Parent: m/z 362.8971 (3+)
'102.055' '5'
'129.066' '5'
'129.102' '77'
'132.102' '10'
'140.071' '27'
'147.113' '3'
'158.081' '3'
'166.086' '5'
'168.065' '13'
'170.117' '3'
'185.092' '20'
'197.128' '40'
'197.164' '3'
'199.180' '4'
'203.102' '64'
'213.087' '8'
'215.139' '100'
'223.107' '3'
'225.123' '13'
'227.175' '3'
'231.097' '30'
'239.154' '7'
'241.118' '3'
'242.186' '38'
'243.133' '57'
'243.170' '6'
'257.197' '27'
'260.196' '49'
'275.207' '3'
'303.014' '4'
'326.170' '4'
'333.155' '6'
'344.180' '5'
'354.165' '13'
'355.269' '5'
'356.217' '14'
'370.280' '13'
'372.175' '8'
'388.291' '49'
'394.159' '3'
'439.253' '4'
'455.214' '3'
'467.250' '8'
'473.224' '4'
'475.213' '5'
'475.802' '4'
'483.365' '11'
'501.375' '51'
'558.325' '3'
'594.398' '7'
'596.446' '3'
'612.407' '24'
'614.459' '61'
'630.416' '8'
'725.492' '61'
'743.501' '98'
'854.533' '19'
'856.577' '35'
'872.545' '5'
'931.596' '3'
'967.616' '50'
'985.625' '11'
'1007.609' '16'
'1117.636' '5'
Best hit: TEIEILKKL
ID confidence: high
Share of listed intensity explained: 73% | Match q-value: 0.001 | Source protein: Serine/threonine-protein kinase Chk2 (CHEK2, O96017) | Protein's organism: Homo sapiens | Order not fixed by the main ion series: none
Fragment annotation: 102.055 imm. E; 132.102 y1; 199.180 int(IL-CO); 203.102 a2; 213.087 b2-H2O; 215.139 int(EI-CO); 225.123 int(EI-H2O); 227.175 int(IL); 231.097 b2; 242.186 y2-H2O; 243.133 int(EI); 243.170 y2-NH3; 257.197 int(KK); 260.196 y2; 326.170 b3-H2O; 344.180 b3; 354.165 int(EIE-H2O); 355.269 int(ILK); 356.217 int(IEI); 370.280 y3-H2O; 372.175 int(EIE); 388.291 y3; 455.214 b4-H2O; 473.224 b4; 483.365 y4-H2O; 501.375 y4; 614.459 y5; 725.492 y6-H2O; 743.501 y6; 856.577 y7; 967.616 y8-H2O; 985.625 y8

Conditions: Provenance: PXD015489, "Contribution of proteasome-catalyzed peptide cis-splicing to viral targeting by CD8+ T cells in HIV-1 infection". The biological source of the sample is Homo sapiens. The sample: strain: C8166; material: T cell line cells; treatment: uninfected; extract: HLA class I-bound peptides (W6/32 immunoprecipitation). Take into account that no protease digestion was applied to these peptides. Analysis was carried out on Orbitrap Fusion Lumos.